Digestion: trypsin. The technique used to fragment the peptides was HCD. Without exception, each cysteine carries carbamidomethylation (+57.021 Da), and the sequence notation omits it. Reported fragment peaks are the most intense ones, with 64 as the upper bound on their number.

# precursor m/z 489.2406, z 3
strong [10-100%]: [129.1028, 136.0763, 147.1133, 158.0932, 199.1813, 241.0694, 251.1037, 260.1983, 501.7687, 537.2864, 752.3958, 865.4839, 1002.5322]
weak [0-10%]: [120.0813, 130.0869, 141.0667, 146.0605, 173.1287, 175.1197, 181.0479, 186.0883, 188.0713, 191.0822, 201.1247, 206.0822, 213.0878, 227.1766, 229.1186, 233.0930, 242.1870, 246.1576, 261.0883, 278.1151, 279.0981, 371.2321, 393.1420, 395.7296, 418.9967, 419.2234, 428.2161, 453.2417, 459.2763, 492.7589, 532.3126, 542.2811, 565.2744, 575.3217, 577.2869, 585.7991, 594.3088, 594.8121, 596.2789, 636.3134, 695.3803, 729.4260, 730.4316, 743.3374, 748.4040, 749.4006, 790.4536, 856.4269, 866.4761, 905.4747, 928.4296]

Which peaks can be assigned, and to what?
129.1028: y1-H2O+ | 130.0869: y1-NH3+ | 136.0763: imm Y | 147.1133: y1+ | 158.0932: internal NA-CO | 186.0883: internal NA | 213.0878: internal PD | 242.1870: y2-H2O+ | 251.1037: a2+ | 260.1983: y2+ | 261.0883: b2-H2O+ | 278.1151: internal YN | 279.0981: b2+ | 371.2321: y3-H2O+ | 393.1420: b3+ | 395.7296: y6++ | 428.2161: internal PDSK | 453.2417: y7++ | 492.7589: y8-H2O++ | 501.7687: y8++ | 537.2864: y9++ | 575.3217: y4+ | 585.7991: y10-NH3++ | 594.3088: y10++ | 594.8121: y10++ 13C | 743.3374: internal PDSKWE | 790.4536: y6+ | 905.4747: y7+ | 1002.5322: y8+

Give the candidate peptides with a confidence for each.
{"DYNAPDSKWEIK": "99%"}

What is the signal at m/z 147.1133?
At m/z 147.1133 the ion is y1+, which denotes the last residue (K), charge 1+.

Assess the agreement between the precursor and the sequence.
Error in ppm: +7.8 (calculated m/z 489.2368).